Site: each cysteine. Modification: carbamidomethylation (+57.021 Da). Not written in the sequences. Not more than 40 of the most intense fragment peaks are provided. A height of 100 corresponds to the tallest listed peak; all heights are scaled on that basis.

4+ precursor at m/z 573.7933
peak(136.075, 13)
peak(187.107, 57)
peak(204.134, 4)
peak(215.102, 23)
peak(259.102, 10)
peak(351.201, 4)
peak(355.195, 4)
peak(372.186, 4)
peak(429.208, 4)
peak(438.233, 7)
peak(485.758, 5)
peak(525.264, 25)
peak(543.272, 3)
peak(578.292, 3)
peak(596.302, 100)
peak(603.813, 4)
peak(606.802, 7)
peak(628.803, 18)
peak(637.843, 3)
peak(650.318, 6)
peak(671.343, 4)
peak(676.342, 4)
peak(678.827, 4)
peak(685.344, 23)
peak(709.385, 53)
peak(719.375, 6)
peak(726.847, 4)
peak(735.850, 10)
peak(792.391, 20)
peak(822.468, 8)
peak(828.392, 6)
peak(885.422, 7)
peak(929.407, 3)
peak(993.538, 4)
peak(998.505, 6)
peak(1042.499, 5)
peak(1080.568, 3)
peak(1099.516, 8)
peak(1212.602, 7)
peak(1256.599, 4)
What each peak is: y6 = 596.302 | a2 = 187.107 | y7 = 709.385 | y5 = 525.264 | b2 = 215.102 | b16++ = 792.391 | imm Y = 136.075 | int SGN = 259.102 | b15++ = 735.850 | b11 = 1099.516 | y8 = 822.468 | b12 = 1212.602 | b12++ = 606.802 | y4 = 438.233 | b13++ = 650.318 | b10 = 1042.499 | y7++ = 355.195 | b15-H2O++ = 726.847 | int LSGN = 372.186 | b14++ = 678.827 | y10 = 993.538 | y2 = 204.134 | y3 = 351.201 | y11 = 1080.568 | b9 = 929.407 | y6-H2O = 578.292
Assignment: DVYGGAHQTLGLSGNLIASSFGK (99%)
Modified residues: none | Calculated monoisotopic mass: 2291.1546 Da | Bond coverage: 14 of 22 | Protein: 4'-phosphopantetheine phosphatase (PANK4, Q9NVE7) | Residues: 256-278 | Measured neutral mass: 2291.144 Da | Order taken from the database: D1-V2, Y3-T9, G22-K23

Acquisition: The sample under study is from Homo sapiens. The proteins had been digested by trypsin. Peptide fragmentation: HCD.